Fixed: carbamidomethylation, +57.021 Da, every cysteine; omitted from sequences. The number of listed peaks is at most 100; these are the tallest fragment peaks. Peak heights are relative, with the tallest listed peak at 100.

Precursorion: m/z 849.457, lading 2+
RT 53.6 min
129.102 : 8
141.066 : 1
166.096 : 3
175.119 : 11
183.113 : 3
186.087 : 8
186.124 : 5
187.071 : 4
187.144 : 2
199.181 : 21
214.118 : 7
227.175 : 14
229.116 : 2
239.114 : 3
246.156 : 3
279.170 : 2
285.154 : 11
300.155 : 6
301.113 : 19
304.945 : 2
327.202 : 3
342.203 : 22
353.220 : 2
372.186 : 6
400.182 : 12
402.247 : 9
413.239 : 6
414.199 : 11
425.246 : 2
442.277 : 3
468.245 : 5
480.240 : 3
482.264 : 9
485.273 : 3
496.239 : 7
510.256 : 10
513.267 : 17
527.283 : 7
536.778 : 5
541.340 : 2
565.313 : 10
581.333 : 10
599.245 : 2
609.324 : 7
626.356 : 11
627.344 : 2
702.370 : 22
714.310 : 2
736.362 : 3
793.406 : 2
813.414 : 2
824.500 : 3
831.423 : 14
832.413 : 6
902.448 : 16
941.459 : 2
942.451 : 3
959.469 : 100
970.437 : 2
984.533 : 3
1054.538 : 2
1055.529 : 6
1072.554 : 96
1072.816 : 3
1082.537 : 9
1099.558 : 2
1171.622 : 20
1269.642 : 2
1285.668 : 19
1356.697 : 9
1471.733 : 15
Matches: {"ILDANVIGAEHYGVAR": "highly likely, 90%"}
Mods: none; Elemental formula: C75H120N22O23; Share of listed intensity explained: 81%; Bond coverage: 13 of 15; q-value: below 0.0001
Fragment matches:
y1: 175.119
y2: 246.156
y4: 402.247
y5: 565.313
y6: 702.370
y7: 831.423
y8: 902.448
y9: 959.469
y9^2: 480.240
y10: 1072.554
y10^2: 536.778
y11: 1171.622
y12: 1285.668
y13: 1356.697
y14: 1471.733
y14^2: 736.362
b2: 227.175
b3: 342.203
b4: 413.239
b5: 527.283
b6: 626.356
y9-H2O: 941.459
y9-NH3: 942.451
y10-H2O: 1054.538
y10-NH3: 1055.529
b5-NH3: 510.256
b6-NH3: 609.324
a2: 199.181
AN internal: 186.087
NV-CO internal: 186.124
DA internal: 187.071
NV internal: 214.118
LD internal: 229.116
ANV internal: 285.154
LDA internal: 300.155
DAN internal: 301.113
NVI internal: 327.202
DANV internal: 400.182
LDAN internal: 414.199

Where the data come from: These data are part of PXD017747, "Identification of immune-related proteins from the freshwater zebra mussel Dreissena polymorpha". Sample species: Dreissena polymorpha. enzyme=trypsin. Instrument: Q Exactive HF.